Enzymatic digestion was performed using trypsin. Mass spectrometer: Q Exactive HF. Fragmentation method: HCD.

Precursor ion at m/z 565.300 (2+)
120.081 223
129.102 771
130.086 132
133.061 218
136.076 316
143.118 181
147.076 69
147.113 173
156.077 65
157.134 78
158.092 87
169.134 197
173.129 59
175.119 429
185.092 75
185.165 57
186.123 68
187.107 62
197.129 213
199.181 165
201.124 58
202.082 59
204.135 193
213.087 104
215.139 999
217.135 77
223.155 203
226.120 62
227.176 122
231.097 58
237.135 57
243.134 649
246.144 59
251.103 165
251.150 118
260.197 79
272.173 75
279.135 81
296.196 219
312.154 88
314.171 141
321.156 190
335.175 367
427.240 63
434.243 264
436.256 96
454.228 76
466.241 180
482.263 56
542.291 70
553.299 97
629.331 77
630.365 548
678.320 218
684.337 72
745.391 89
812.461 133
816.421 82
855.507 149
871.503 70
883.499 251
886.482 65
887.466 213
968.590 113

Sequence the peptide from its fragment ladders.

With m/z 565.300 and charge 2+, the precursor has a neutral mass of 1128.585 Da.

From the C-terminus, the y series, with water plus one proton (19.018) as its origin:
y1 147.113: +128.095 = K
y2 204.135: +57.022 = G
y3 335.175: +131.040 = M
y4 434.243: +99.068 = V
y6 630.365: +196.122 = perhaps P + V (order unknown)
y7 745.391: +115.026 = D
y8 816.421: +71.030 = A
y9 887.466: +71.045 = A
From the last y ion up to MH+: 242.13 = perhaps E + L/I, or K + N (order unknown)

Start at 1.007 (a proton) and follow the b series from the N-terminus:
b2 243.134: +242.127 = perhaps E + L/I, or K + N (order unknown)
b3 314.171: +71.037 = A

These steps get as far as {242.127}AAD{196.122}VMGK, leaving the gaps open.

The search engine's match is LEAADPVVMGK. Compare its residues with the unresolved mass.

The gap of 242.127 is LE, calculated 242.127.
The gap of 196.122 is PV, calculated 196.121.
Calculated mass 1128.585 Da; observed 1128.585 Da.

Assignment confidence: very high, 99%
Fragment assignments: y1 at 147.113, y2 at 204.135, y3 at 335.175, y4 at 434.243, y6 at 630.365, y7 at 745.391, y8 at 816.421, y9 at 887.466, b2 at 243.134, b3 at 314.171, y1-H2O at 129.102, y1-NH3 at 130.086, y2-H2O at 186.123, y2-NH3 at 187.107, a2 at 215.139, int(PVV) at 296.196, int(DPV) at 312.154, int(PVVM) at 427.240